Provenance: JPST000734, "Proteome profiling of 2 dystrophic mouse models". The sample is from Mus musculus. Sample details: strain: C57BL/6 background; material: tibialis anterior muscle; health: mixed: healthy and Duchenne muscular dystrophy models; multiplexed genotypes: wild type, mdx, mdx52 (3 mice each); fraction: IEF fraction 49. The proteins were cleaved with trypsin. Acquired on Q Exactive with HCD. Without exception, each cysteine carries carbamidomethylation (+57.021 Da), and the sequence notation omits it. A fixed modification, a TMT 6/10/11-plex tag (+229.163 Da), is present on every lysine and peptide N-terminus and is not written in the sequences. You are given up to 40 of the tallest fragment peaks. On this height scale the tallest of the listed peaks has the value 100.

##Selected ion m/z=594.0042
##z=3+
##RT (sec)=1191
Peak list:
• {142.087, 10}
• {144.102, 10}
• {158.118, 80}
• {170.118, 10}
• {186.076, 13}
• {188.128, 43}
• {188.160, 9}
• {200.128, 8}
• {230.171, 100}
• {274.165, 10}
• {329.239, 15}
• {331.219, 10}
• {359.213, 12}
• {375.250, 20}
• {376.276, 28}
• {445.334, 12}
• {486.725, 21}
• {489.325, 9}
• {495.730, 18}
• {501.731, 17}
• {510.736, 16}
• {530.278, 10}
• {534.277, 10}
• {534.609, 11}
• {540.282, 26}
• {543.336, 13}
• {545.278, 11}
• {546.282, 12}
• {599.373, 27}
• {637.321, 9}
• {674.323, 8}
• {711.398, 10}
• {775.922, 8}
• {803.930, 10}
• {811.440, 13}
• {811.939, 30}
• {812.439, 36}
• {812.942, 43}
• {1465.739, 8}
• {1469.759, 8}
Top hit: EGEEEKTE[Methyl]K, very low, 35%
Neutral mass: 1778.991 Da
Peak assignments: 230.171 whole tag; 331.219 a1; 359.213 b1; 376.276 y1; 489.325 y4^2; 545.278 b3; 674.323 b4; 711.398 y8^2